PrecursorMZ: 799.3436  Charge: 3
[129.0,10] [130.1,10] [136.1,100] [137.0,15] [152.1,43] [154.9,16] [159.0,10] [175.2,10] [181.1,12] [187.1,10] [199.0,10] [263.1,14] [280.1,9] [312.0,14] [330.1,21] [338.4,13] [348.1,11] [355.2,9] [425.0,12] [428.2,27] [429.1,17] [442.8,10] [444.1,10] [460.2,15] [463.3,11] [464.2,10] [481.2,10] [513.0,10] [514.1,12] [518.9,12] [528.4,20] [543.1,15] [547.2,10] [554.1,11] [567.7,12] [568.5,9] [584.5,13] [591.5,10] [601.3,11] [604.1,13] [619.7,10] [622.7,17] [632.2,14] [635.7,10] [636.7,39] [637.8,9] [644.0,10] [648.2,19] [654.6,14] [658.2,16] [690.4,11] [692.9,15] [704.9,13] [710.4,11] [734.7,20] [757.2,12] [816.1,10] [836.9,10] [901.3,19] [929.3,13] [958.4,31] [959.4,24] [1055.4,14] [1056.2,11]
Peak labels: no assignments
Best match: unidentified

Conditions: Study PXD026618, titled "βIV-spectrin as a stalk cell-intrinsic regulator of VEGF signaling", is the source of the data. The sample was sourced from Mus musculus. Sample conditions: material: endothelial cells; extract: phosphopeptide enrichment, TiO2. Acquisition instrument: Orbitrap Fusion Lumos. The fragment scans are low resolution (about ±0.5 m/z).